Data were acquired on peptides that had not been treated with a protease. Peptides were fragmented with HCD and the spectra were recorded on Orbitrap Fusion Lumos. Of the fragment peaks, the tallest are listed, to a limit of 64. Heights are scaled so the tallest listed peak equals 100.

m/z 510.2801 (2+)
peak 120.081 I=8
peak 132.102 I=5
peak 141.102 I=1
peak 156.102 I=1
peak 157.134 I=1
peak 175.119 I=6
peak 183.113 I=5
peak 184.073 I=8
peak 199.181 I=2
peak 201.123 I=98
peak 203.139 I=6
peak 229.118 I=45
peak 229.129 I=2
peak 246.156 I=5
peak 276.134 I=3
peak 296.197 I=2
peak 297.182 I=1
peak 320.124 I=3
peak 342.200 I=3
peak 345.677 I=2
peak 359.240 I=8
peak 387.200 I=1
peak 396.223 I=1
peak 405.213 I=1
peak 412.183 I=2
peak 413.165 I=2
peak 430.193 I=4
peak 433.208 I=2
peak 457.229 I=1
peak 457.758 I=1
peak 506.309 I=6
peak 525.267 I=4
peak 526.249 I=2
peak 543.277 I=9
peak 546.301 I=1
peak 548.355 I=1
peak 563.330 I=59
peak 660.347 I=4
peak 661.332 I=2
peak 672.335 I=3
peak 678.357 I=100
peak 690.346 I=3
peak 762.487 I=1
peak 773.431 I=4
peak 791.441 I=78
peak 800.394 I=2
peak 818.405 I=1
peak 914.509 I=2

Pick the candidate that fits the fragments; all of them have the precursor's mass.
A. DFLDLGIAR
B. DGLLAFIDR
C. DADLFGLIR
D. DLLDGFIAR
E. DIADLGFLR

Pick D, DLLDGFIAR. Count the b and y ions that match: 4 for A, 1 for B, 1 for C, 11 for D and 4 for E.

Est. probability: 0.99
Peak labels: F immonium (120.081), y1 (175.119), a2 (201.123), b2 (229.118), y2-17 (229.129), y2 (246.156), int. DGF (320.124), b3 (342.200), y3 (359.240), y7^2 (396.223), int. LDGF (433.208), b4 (457.229), y4 (506.309), y5-17 (546.301), y5 (563.330), y6-18 (660.347), y6 (678.357), y7-18 (773.431), y7 (791.441)
Probably co-isolated: QTAEIFQAL (2+, m/z 510.77): y1 (132.102), y2 (203.139), b4 (430.193), b5 (543.277), b6 (690.346), b7 (818.405)